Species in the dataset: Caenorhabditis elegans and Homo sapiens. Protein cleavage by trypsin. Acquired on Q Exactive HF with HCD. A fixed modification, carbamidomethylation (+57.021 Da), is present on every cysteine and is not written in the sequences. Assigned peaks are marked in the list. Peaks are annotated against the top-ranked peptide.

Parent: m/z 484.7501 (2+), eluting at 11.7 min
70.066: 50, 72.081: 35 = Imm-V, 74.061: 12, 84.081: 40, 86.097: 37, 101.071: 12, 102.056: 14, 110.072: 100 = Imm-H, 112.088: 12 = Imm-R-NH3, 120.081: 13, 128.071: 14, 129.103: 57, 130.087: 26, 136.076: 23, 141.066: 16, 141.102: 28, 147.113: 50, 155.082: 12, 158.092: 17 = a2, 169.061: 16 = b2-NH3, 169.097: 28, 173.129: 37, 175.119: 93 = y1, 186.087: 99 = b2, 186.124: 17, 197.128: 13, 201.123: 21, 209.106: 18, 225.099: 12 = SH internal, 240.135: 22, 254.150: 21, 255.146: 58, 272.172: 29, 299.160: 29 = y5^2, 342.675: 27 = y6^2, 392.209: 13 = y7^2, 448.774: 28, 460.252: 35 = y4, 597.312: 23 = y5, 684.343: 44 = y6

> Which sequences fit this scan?
ANVSHAVDR (prob. 99%)

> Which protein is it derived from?
Small ribosomal subunit protein uS17m (mrps-17, Q11189, Caenorhabditis elegans), residues 85 to 93.